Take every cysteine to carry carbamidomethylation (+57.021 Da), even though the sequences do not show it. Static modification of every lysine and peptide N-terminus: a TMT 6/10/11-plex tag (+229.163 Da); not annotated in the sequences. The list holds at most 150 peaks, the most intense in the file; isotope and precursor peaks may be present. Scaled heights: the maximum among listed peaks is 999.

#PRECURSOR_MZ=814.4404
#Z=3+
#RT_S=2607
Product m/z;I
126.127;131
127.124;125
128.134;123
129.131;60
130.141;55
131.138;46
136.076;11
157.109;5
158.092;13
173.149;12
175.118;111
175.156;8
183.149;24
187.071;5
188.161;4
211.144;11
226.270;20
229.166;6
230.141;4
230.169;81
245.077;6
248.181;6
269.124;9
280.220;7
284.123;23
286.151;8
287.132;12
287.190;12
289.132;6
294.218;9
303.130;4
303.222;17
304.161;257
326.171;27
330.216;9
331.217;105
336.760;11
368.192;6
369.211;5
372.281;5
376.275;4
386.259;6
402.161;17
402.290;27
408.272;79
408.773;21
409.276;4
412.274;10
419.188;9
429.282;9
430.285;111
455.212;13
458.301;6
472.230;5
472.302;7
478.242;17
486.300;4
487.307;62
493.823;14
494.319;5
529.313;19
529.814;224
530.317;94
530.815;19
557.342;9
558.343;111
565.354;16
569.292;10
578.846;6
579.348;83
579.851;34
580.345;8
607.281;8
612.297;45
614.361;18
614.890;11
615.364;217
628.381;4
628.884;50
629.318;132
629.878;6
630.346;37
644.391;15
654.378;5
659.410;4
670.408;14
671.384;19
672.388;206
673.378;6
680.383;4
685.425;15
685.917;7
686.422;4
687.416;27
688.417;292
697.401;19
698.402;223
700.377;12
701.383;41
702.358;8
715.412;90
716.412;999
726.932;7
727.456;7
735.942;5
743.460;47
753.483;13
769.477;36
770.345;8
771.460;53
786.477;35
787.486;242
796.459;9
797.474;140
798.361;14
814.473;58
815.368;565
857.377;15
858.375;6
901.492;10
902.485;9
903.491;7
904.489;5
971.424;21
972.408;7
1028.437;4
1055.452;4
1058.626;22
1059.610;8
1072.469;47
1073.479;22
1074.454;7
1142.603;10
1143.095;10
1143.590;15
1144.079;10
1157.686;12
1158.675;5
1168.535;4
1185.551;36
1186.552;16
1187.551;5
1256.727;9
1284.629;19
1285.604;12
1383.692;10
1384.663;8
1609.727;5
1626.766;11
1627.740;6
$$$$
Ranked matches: {"KIDQDVVITNSYETAMR": 0.99}
Modifications: only the fixed ones
Calculated mass: 2440.3038 Da
Precursor mass error: -1.8 ppm
Share of listed intensity explained: 26%
Bond coverage: 13 of 16
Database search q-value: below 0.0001
Source protein: Nipped-B-like protein (NIPBL, Q6KC79)
Position in protein: 1520-1536
Neutral mass: 2440.299 Da
Peaks accounted for: 126.127 = reporter, 127.124 = reporter, 128.134 = reporter, 129.131 = reporter, 130.141 = reporter, 131.138 = reporter, 136.076 = imm Y, 157.109 = y1-H2O, 158.092 = y1-NH3, 175.118 = y1, 230.169 = cleaved tag, 289.132 = y2-NH3, 294.218 = b1 2+, 408.272 = b3 2+, 408.773 = b3 2+ M+1, 409.276 = b3 2+ M+2, 472.302 = b4 2+, 478.242 = y4, 529.814 = b5 2+, 530.317 = b5 2+ M+1, 530.815 = b5 2+ M+2, 579.348 = b6 2+, 579.851 = b6 2+ M+1, 607.281 = y5, 628.884 = b7 2+, 685.425 = b8 2+, 735.942 = b9 2+, 770.345 = y6, 857.377 = y7, 858.375 = y7 M+1, 971.424 = y8, 1055.452 = y9-NH3, 1058.626 = b5, 1072.469 = y9, 1073.479 = y9 M+1, 1157.686 = b6, 1168.535 = y10-NH3, 1185.551 = y10, 1186.552 = y10 M+1, 1187.551 = y10 M+2, 1284.629 = y11, 1383.692 = y12, 1626.766 = y14

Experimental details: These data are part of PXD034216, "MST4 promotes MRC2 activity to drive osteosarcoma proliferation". Taxon: Homo sapiens. The digest was prepared with trypsin. The spectra come from Orbitrap Fusion, and fragmentation was by HCD.